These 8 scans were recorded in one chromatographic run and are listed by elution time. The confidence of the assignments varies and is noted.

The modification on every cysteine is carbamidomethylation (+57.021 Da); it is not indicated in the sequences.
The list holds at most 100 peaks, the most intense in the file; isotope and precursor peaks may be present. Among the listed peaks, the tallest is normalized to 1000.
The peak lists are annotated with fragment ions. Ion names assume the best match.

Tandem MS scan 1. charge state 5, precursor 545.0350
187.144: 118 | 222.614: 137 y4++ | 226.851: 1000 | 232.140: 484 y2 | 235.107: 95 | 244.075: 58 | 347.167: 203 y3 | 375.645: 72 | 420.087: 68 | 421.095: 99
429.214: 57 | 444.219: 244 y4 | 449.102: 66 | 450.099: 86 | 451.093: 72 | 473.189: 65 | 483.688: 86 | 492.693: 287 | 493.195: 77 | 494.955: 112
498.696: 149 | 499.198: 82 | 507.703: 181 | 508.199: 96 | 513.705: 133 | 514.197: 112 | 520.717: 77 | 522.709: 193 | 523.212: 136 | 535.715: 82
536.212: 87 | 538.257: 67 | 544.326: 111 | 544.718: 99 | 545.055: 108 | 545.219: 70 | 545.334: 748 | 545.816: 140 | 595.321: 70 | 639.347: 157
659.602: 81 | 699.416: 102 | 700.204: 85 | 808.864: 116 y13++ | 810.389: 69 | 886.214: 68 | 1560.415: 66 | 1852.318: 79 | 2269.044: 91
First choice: QCSKEDGGGWWYNRCHAANPN[+0.9840]GR
Certainty: 0.60

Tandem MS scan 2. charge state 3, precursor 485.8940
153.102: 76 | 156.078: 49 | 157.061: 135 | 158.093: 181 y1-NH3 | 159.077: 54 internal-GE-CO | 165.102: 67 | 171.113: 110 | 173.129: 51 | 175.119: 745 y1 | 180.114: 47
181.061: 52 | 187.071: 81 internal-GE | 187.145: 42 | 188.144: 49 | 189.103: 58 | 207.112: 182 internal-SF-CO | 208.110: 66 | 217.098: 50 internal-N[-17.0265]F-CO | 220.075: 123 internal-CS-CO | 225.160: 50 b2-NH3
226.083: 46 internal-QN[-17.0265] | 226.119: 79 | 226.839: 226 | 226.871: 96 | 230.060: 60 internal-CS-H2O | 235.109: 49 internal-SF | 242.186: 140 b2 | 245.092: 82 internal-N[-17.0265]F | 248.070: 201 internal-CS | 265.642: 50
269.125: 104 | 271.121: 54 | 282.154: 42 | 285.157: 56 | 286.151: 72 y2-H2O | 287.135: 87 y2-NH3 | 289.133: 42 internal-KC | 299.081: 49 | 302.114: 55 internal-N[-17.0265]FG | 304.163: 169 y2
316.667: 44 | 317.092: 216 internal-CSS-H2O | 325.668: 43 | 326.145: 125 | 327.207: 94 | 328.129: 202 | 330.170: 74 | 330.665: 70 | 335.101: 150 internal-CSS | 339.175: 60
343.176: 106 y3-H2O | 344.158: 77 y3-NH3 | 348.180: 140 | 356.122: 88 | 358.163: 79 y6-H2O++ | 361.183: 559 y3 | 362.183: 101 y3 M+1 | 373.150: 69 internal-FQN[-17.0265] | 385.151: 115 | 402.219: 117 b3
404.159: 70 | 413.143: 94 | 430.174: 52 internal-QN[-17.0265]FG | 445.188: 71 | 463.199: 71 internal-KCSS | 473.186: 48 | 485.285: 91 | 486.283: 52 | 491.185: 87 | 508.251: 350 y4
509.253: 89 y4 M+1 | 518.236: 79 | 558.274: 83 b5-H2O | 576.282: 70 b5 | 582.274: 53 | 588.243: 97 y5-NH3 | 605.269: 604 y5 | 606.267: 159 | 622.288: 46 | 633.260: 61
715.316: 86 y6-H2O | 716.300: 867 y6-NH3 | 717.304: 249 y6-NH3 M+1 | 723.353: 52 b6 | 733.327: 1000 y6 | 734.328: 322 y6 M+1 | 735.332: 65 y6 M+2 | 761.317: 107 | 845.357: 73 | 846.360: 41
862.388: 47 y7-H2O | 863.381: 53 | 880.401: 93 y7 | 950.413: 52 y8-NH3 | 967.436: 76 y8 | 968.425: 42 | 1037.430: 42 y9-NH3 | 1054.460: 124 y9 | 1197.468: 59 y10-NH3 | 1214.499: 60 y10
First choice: LKCSSFQN[-17.0265]FGER
Certainty: 0.75

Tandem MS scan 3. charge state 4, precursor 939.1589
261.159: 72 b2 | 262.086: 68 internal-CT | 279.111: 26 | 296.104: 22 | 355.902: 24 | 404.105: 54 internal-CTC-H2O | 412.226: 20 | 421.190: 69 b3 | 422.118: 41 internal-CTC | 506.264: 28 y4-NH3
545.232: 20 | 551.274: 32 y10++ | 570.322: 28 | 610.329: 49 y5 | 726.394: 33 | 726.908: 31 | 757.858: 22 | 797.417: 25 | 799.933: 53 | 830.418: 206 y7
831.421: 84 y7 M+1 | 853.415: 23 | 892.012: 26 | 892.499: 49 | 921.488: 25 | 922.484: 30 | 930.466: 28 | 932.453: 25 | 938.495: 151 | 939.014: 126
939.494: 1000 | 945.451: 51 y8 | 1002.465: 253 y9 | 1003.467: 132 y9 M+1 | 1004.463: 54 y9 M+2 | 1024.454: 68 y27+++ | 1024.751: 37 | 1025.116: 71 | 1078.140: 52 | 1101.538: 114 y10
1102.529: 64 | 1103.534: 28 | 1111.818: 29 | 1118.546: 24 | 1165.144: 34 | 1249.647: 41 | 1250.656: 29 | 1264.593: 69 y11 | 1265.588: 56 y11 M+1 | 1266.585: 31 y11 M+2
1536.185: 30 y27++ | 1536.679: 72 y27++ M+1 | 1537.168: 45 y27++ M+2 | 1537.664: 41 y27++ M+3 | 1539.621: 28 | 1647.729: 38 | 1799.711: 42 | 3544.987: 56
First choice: FICTCPDGFQGRLCEIGSDDCYVGDGYSYRGK selected as M+1
Certainty: 0.90
Taxon: Equus caballus

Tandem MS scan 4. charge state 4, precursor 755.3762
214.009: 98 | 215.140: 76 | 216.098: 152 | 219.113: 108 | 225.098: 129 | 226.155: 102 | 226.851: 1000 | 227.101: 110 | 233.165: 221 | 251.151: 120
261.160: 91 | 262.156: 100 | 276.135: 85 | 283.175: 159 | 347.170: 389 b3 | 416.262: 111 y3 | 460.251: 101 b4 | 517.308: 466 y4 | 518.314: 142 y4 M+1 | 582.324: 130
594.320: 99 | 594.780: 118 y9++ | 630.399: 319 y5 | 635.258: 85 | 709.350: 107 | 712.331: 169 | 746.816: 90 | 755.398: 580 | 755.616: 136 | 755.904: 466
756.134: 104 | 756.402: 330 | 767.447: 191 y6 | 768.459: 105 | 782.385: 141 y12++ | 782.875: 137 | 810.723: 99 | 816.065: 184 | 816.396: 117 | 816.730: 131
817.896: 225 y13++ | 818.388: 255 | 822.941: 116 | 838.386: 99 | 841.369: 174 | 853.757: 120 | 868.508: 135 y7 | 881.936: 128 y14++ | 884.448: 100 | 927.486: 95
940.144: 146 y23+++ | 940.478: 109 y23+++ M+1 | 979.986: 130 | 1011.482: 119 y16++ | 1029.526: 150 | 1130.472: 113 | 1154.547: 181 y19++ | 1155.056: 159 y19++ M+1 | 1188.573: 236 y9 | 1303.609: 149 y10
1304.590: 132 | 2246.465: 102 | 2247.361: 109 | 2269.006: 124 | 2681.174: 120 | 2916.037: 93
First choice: AQFILHSQACVKAFLDCCTHITQLR selected as M+1
Certainty: 0.95
Taxon: Equus caballus

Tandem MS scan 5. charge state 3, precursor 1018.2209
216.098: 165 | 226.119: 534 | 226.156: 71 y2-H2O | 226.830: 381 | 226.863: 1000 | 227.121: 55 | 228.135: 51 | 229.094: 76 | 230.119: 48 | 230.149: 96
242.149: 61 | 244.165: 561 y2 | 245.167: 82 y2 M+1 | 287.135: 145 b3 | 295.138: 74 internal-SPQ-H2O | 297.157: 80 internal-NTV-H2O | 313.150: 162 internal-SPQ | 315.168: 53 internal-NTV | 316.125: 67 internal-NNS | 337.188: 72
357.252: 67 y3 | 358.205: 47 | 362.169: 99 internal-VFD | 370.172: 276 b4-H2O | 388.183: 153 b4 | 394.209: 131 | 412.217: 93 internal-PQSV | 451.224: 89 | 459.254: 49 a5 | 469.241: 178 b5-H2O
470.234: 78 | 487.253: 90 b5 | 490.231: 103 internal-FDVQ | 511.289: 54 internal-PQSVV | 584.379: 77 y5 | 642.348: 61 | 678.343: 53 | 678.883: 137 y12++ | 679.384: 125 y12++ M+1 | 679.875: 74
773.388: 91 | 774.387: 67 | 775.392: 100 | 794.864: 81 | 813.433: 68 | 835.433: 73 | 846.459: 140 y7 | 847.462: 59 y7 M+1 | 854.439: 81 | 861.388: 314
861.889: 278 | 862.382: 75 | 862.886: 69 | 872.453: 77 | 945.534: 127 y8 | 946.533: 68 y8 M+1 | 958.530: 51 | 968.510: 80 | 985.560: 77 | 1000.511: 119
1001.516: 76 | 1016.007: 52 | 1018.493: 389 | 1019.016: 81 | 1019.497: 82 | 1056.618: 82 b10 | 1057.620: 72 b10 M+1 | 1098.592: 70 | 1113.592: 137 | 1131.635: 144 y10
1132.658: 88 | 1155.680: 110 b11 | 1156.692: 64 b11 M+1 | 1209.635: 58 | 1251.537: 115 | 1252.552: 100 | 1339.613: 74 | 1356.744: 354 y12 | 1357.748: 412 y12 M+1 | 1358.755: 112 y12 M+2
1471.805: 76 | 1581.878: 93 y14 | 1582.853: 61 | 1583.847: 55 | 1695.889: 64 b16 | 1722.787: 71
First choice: TANTVIQTKVVNNSPQPQSVVFDVQIPK selected as M+1
Certainty: 0.85
Taxon: Equus caballus

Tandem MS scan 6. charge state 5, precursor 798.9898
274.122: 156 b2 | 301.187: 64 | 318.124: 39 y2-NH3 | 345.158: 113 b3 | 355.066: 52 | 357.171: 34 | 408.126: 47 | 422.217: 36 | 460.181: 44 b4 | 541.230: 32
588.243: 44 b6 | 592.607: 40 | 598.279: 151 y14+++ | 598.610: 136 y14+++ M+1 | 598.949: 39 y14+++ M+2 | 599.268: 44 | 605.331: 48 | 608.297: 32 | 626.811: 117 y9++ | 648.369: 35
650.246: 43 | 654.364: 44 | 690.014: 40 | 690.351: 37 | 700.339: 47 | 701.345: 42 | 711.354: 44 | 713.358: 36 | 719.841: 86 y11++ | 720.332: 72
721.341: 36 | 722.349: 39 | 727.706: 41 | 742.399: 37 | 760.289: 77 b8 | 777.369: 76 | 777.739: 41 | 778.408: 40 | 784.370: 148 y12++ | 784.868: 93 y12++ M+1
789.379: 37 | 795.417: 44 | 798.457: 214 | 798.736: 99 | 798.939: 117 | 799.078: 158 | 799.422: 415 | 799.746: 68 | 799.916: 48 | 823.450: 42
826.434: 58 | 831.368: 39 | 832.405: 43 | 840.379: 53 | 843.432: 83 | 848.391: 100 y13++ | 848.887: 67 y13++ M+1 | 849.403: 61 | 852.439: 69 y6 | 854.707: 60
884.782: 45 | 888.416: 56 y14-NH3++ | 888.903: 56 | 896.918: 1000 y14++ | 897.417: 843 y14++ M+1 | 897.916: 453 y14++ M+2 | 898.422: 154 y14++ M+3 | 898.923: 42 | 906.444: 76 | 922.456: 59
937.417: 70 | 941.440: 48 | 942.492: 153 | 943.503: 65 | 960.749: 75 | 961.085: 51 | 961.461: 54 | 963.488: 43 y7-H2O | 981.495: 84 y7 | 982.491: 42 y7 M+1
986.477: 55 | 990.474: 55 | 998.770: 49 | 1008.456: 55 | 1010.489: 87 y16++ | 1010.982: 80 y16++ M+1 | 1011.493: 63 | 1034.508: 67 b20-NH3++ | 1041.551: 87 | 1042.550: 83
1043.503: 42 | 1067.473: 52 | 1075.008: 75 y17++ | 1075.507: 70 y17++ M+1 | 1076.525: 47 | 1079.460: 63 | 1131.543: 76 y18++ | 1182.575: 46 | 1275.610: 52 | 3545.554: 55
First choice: CLADGAGDVAFVKHSTVLENLPQEADRDEYQLLCR selected as M+1
Certainty: 0.90

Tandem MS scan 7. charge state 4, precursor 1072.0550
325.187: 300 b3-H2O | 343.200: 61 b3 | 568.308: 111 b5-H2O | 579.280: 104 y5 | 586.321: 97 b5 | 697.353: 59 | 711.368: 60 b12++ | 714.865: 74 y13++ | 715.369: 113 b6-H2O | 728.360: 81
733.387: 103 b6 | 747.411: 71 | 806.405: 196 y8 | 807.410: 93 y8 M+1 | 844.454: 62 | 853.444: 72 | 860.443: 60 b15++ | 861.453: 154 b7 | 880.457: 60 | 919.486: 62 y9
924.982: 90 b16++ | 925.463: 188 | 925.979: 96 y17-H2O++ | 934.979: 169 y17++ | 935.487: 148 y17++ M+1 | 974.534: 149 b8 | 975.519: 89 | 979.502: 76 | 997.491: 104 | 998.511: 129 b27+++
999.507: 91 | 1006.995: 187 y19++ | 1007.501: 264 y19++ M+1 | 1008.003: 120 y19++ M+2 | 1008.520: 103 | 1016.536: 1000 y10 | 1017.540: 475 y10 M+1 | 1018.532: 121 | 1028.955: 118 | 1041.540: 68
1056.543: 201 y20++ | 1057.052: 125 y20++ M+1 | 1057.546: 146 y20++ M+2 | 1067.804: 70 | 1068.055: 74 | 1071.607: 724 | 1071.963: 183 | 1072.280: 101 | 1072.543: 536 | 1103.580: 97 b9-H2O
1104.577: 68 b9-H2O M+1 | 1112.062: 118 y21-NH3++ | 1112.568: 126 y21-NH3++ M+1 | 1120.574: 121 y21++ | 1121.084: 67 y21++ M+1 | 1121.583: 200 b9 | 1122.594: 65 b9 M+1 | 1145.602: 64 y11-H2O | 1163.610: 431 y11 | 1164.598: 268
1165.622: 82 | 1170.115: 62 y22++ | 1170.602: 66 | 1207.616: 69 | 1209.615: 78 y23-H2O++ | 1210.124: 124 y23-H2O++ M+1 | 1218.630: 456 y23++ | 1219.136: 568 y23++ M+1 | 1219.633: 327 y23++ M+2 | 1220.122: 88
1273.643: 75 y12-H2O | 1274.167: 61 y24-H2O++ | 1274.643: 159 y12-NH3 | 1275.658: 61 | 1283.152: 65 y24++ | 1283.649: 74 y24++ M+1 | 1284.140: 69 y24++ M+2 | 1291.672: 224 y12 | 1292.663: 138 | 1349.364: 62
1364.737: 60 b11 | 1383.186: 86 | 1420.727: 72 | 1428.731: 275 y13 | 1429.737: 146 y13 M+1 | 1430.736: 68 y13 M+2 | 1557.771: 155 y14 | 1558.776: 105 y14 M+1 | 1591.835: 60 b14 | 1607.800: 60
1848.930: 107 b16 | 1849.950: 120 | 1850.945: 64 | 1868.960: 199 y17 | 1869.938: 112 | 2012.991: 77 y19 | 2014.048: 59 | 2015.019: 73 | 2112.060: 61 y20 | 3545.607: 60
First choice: LQTKDFQLFKDGVAQEPVQVGSPTIEHQFPLGAVTSDTR selected as M+1
Certainty: 0.98
Taxon: Equus caballus

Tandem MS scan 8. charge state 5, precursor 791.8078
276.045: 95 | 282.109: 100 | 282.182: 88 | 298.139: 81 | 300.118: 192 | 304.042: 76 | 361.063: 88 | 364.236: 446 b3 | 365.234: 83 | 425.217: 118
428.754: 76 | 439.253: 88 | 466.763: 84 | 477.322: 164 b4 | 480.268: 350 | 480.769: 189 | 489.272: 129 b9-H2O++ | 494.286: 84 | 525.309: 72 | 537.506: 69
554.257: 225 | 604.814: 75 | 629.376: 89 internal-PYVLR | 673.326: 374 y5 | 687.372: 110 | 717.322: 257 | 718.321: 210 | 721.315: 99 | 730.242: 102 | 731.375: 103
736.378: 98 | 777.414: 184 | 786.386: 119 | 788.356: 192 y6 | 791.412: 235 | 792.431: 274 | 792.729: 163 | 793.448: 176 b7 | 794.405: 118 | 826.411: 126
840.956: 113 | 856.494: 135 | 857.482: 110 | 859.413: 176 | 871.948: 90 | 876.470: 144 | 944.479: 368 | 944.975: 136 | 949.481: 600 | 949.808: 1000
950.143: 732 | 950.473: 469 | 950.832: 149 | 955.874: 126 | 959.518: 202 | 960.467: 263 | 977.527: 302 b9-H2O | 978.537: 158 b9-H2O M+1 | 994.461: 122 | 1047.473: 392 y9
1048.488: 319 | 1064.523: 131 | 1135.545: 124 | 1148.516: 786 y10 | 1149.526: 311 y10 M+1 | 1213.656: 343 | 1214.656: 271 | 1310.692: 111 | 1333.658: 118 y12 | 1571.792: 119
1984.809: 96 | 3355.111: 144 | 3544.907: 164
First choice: IHLISTQTTIPYVLRVQLEDWN[+0.9840]GKTSTADYSTFR
Certainty: 0.55

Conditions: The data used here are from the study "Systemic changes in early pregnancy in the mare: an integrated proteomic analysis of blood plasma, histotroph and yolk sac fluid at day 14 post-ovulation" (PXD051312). The material is from Equus caballus. The sample: health: non-pregnant; time: day 14 post-ovulation. Digestion protease: trypsin. The method of fragmentation was HCD.